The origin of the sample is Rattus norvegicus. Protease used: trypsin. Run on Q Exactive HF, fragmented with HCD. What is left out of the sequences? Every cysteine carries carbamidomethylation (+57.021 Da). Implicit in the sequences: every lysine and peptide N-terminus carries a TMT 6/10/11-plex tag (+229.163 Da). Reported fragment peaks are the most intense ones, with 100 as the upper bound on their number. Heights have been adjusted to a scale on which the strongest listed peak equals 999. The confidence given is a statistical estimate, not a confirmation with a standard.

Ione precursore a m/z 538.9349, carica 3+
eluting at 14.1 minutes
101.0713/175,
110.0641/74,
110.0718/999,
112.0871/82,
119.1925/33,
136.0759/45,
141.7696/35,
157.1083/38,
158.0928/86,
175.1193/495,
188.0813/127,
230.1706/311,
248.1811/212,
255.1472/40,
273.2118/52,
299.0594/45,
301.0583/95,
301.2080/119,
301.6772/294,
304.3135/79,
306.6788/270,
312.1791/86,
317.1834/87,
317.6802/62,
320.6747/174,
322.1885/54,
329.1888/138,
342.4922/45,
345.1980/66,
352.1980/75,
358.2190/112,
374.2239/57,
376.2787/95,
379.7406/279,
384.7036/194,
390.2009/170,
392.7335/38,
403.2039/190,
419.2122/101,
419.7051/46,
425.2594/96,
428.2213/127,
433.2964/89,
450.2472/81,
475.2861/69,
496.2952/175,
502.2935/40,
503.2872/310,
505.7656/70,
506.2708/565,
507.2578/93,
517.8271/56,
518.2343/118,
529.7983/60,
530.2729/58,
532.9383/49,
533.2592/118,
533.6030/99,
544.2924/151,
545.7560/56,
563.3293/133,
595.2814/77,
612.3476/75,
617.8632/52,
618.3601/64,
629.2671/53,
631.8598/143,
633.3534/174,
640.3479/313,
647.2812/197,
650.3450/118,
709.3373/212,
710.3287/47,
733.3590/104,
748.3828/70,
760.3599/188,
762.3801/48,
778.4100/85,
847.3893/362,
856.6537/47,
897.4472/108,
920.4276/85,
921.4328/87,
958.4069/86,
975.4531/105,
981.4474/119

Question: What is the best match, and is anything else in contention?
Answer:
* CIHQSLEDNNR (confidence 0.99)

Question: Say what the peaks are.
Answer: 101.0713 is immonium Q, 110.0718 is immonium H, 112.0871 is immonium R-NH3, 157.1083 is y1-H2O, 158.0928 is y1-NH3, 175.1193 is y1, 230.1706 is tag ion, 320.6747 is b3++, 384.7036 is b4++, 390.2009 is b1, 403.2039 is y3, 419.2122 is b5-H2O++, 419.7051 is b5-NH3++, 428.2213 is b5++, 475.2861 is a2, 503.2872 is b2, 518.2343 is y4, 532.9383 is prec-H2O+++, 533.2592 is prec-NH3+++, 612.3476 is a3, 629.2671 is y5-H2O, 640.3479 is b3, 647.2812 is y5, 760.3599 is y6, 847.3893 is y7, 958.4069 is y8-NH3, 975.4531 is y8

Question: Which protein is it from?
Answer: COP1, E3 ubiquitin ligase (Cop1, A0A096UWG1), residues 161 to 171 (not unique: other genes encoding it, 1).